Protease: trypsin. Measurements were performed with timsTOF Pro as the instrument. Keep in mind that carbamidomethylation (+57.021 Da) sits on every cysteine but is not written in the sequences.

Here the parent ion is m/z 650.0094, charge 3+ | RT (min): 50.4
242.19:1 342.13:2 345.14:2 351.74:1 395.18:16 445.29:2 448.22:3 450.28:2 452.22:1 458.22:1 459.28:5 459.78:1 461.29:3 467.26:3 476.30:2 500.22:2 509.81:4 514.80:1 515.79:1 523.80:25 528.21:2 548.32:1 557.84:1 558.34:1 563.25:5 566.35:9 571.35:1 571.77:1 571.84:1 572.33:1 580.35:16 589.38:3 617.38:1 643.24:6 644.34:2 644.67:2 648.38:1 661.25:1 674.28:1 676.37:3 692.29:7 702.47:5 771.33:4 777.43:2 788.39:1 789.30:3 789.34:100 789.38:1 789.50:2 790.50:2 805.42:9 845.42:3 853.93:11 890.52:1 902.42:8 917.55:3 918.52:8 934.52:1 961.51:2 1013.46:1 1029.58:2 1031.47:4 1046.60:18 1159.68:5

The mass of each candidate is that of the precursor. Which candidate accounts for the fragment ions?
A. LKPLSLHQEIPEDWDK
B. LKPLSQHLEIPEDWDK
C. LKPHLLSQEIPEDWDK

(C)
The matched b and y ions number 16 for A, 15 for B and 20 for C.

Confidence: confident, 99%
Fragment annotation: 242.19 -> b(2) | 342.13 -> int(PED) | 345.14 -> int(SQE) | 351.74 -> b(6)^2 | 395.18 -> y(6)^2 | 448.22 -> y(3) | 450.28 -> b(8)-H2O^2 | 458.22 -> int(LSQE) | 459.28 -> b(8)^2 | 461.29 -> int(PHLL) | 476.30 -> b(4) | 514.80 -> b(9)-H2O^2 | 523.80 -> b(9)^2 | 528.21 -> int(PEDW) | 548.32 -> int(PHLLS) | 563.25 -> y(4) | 571.35 -> b(10)-H2O^2 | 571.84 -> b(10)-NH3^2 | 580.35 -> b(10)^2 | 589.38 -> b(5) | 643.24 -> int(PEDWD) | 644.34 -> p-NH3^3 | 644.67 -> p-NH3^3+i | 674.28 -> y(5)-H2O | 676.37 -> int(PHLLSQ) | 692.29 -> y(5) | 702.47 -> b(6) | 771.33 -> y(6)-H2O | 789.34 -> y(6) | 789.50 -> b(7) | 790.50 -> b(7)+i | 845.42 -> y(14)-NH3^2 | 853.93 -> y(14)^2 | 902.42 -> y(7) | 917.55 -> b(8) | 1013.46 -> y(8)-H2O | 1029.58 -> b(9)-NH3 | 1031.47 -> y(8) | 1046.60 -> b(9) | 1159.68 -> b(10)